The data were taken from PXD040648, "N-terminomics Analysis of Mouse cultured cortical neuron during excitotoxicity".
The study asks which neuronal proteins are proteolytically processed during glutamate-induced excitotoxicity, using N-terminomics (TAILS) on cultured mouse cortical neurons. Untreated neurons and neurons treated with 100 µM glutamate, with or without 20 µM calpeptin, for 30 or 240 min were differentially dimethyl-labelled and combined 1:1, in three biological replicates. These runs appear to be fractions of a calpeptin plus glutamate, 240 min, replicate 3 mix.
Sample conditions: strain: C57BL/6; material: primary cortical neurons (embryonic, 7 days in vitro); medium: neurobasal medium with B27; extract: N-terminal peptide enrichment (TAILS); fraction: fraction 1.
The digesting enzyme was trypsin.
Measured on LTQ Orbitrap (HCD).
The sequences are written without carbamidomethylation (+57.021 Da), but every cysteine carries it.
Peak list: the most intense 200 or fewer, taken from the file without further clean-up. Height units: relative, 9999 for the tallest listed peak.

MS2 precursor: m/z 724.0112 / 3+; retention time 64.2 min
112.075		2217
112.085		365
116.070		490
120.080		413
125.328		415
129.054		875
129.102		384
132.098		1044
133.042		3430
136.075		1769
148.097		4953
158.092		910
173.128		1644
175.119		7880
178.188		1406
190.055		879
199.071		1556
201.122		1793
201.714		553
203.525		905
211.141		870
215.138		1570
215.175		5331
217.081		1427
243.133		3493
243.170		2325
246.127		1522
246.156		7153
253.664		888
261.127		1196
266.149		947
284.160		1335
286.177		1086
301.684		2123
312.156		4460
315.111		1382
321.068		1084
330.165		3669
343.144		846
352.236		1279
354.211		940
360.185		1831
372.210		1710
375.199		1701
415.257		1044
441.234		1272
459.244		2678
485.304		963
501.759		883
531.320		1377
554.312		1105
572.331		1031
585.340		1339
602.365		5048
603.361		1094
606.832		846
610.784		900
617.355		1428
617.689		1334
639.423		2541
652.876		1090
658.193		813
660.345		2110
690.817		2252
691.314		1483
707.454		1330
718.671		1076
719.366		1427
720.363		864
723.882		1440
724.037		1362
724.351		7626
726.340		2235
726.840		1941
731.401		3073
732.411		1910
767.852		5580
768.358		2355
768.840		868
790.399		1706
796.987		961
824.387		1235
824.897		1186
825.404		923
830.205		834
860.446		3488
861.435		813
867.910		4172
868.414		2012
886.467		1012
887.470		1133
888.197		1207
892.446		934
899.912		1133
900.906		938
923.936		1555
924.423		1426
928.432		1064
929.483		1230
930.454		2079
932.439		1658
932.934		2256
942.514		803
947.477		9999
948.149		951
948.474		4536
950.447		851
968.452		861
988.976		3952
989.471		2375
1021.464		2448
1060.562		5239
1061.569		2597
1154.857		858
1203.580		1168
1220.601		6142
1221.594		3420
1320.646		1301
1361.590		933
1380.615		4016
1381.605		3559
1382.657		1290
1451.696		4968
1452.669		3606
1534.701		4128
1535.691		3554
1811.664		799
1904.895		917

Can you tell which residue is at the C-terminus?
R, that is, arginine.

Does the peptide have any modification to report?
Reportable modification: yes; dimethylation on the N-terminus, oxidation on M6 and dimethylation on K15.

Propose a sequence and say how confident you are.
#1 (me2)-TLESIM(ox)ACCLSEEAK(me2)EAR (confidence 0.90)

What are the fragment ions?
133.042 → C(cam) immonium
158.092 → y1-NH3+
173.128 → internal SI-CO
175.119 → y1+
199.071 → internal ES-H2O
201.122 → internal SI
215.138 → internal LE-CO
215.175 → a2+
217.081 → internal ES
243.133 → internal LE
243.170 → b2+
246.156 → y2+
261.127 → internal IM(ox)
286.177 → internal K(me2)E
301.684 → y5++
312.156 → internal LES-H2O
321.068 → internal CC
330.165 → internal LES
372.210 → b3+
375.199 → y3+
441.234 → b4-H2O+
459.244 → b4+
531.320 → y4+
554.312 → b5-H2O+
572.331 → b5+
585.340 → y5-NH3+
602.365 → y5+
690.817 → y11++
691.314 → y11++ M+1
719.366 → b6+
726.340 → y12++
726.840 → y12++ M+1
731.401 → y6+
732.411 → y6+ M+1
790.399 → b7+
860.446 → y7+
867.910 → y15-CH4SO++
868.414 → y15-CH4SO++ M+1
899.912 → y15++
929.483 → y8-H2O+
930.454 → y8-NH3+
932.439 → b8-H2O+
947.477 → y8+
948.474 → y8+ M+1
950.447 → b8+
1060.562 → y9+
1061.569 → y9+ M+1
1203.580 → y10-NH3+
1220.601 → y10+
1380.615 → y11+
1534.701 → y13-CH4SO+

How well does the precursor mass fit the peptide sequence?
The theoretical value, m/z 724.0111, yields a relative error of +0.1 ppm.

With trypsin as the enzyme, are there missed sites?
None were missed.

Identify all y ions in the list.
y1, y2, y3, y4, y5, y6, y7, y8, y9, y10, y11, y12 and y15.